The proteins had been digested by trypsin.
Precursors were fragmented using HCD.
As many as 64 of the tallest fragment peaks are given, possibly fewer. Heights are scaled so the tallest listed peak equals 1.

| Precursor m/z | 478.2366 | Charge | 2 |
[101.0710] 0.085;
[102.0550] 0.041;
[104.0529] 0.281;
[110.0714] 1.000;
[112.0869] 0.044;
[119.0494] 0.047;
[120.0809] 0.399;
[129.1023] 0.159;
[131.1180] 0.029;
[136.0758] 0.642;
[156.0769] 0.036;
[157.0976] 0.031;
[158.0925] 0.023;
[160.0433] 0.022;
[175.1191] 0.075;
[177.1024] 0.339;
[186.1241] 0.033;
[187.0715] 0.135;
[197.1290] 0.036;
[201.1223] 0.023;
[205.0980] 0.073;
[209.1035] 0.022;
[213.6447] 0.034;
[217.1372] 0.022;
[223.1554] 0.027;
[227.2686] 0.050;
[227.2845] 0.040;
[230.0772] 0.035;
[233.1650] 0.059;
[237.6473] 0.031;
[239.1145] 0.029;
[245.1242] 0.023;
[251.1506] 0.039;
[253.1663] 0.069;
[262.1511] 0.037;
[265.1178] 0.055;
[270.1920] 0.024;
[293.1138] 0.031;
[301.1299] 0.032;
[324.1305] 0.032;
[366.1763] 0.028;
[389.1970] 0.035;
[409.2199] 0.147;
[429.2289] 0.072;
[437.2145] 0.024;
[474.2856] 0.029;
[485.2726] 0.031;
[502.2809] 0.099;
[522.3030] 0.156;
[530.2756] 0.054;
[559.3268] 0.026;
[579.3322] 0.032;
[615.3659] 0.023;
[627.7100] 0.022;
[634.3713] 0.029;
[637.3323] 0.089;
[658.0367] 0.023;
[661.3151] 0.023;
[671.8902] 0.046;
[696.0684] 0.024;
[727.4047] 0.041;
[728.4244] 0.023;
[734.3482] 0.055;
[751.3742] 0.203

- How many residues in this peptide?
  8 residues long.

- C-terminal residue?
  Arginine [R].

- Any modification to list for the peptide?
  No, nothing to report.

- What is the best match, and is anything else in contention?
  GFNDIFSR
Probability correct: 0.99

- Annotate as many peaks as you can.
  175.1191 → y1 +R
262.1511 → y2 +S
409.2199 → y3 +F
522.3030 → y4 +I
637.3323 → y5 +D
751.3742 → y6 +N
205.0980 → b2 +GF
158.0925 → y1-NH3
245.1242 → y2-NH3
734.3482 → y6-NH3
301.1299 → b3-H2O
177.1024 → a2
112.0869 → Imm-R-NH3
120.0809 → Imm-F

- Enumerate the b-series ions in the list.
  b2.

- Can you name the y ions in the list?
  y1, y2, y3, y4, y5 and y6.

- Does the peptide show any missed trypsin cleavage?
  There are none.